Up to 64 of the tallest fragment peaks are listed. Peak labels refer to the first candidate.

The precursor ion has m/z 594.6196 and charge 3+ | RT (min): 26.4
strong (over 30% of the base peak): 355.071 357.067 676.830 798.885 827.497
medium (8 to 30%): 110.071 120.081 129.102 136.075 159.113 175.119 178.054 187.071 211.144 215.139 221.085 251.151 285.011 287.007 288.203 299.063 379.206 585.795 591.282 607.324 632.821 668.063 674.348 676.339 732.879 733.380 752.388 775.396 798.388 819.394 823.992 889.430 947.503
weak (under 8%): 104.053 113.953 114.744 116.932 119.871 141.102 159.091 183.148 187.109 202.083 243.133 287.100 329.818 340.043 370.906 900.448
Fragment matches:
y12^2+ M+1	733.380
y11^2+	676.339
y12^2+	732.879
Y immonium	136.075
b2	187.071
y1	175.119
y13^2+	798.388
y10^2+	632.821
y2	288.203
M immonium	104.053
Possible sequences:
  GEMLSYGDRQEVEIR (fairly high)
PTMs: none
Elemental formula: C74H120N22O27S
Theoretical neutral mass: 1780.8414 Da
Mass error: -2.5 ppm
Source protein: Queuosine 5'-phosphate N-glycosylase/hydrolase (QNG1, Q5T6V5)
Residues: 265-279
Organism: Homo sapiens

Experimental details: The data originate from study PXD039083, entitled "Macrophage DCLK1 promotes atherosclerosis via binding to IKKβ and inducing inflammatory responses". Sample species: Homo sapiens. Sample conditions: strain: HEK293T; material: cell lysate immunoprecipitate; genotype: Flag-DCLK1 overexpression; extract: co-immunoprecipitation. Proteolysis: trypsin. Fragment spectra were generated by HCD and measured on Q Exactive Plus.